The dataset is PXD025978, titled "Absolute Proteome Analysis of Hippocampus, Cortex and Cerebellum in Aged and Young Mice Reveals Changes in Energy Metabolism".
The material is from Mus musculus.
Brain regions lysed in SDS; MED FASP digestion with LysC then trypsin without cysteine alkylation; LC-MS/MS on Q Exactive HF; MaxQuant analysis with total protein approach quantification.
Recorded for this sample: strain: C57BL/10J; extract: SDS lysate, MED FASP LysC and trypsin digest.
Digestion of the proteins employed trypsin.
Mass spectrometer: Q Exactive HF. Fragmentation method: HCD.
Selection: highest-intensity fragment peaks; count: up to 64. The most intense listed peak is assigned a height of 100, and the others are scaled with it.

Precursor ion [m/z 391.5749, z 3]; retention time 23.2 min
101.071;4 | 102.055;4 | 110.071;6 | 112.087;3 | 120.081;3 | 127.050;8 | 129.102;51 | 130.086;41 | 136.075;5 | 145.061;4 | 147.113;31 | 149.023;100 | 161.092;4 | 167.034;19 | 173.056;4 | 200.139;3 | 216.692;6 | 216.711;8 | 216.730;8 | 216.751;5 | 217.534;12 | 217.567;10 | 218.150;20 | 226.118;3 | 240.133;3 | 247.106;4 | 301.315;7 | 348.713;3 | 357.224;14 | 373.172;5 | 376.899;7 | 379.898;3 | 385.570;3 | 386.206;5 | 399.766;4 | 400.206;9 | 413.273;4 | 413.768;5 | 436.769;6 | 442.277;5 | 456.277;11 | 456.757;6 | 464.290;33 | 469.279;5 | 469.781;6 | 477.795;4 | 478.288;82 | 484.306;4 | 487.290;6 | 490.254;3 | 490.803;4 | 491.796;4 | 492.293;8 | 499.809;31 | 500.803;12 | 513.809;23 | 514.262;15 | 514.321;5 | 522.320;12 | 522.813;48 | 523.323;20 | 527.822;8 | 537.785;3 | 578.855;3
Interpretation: TSRVLRIEAK [0.90]
Modified residues: none
Protein match: Prolyl endopeptidase-like (Prepl, Q8C167)
Protein's organism: Mus musculus
Stretches of unproven order: T1-R6
Identified fragments: 102.06 -> E immonium, 112.09 -> R-NH3 immonium, 129.10 -> y1-H2O, 130.09 -> y1-NH3, 147.11 -> y1, 161.09 -> a2, 200.14 -> y2-H2O, 218.15 -> y2, 348.71 -> b6-NH3 2+, 357.22 -> b6 2+, 385.57 -> prec-H2O 3+, 413.77 -> b7 2+, 469.28 -> b8-H2O 2+, 469.78 -> b8-NH3 2+, 478.29 -> b8 2+, 484.31 -> y8-NH3 2+, 513.81 -> b9 2+, 527.82 -> y9-NH3 2+